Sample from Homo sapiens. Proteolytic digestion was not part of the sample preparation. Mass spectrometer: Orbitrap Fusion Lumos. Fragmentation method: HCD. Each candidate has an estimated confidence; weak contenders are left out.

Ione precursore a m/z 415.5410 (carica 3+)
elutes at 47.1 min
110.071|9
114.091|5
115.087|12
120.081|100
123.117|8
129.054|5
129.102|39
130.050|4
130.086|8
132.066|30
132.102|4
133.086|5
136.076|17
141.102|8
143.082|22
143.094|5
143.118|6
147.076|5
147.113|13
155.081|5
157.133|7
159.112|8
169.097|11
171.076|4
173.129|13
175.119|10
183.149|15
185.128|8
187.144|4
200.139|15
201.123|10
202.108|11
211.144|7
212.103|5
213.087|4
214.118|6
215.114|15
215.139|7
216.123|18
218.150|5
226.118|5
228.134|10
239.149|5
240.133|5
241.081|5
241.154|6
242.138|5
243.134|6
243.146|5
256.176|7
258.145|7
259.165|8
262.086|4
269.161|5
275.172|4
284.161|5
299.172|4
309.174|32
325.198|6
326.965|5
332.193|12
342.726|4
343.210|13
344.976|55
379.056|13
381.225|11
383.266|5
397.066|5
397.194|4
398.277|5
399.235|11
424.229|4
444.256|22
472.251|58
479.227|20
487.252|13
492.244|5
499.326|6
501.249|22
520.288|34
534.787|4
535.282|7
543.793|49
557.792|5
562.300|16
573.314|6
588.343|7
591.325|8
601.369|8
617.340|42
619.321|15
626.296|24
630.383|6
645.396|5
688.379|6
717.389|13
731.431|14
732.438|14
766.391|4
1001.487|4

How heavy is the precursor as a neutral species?
Computed: 1243.601 Da. Method: (m/z − 1.00728) × 3.

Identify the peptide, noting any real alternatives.
1) RVSEFFM(+15.99)NAK - firm

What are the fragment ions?
b_2-NH3 2+ (120.08) | y_1-H2O (129.10) | y_1-NH3 (130.09) | y_1 (147.11) | y_2-H2O (200.14) | y_2-NH3 (201.12) | y_2 (218.15) | b_2-NH3 (239.15) | b_2 (256.18) | b_3-H2O (325.20) | y_3 (332.19) | b_3 (343.21) | a_4 (444.26) | b_4 (472.25) | y_4 (479.23) | y_5-CH4SO (562.30) | a_5 (591.33) | b_5 (619.32) | y_5 (626.30) | b_6 (766.39)

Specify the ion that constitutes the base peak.
The peak at m/z 120.081 is b_2-NH3 2+: the first 2 residues (RV), charge 2+ after loss of ammonia.

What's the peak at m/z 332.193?
It is y_3 at m/z 332.193: the last 3 residues (NAK), charge 1+.

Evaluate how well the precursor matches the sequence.
A theoretical m/z of 415.5413 puts the error at -0.6 ppm.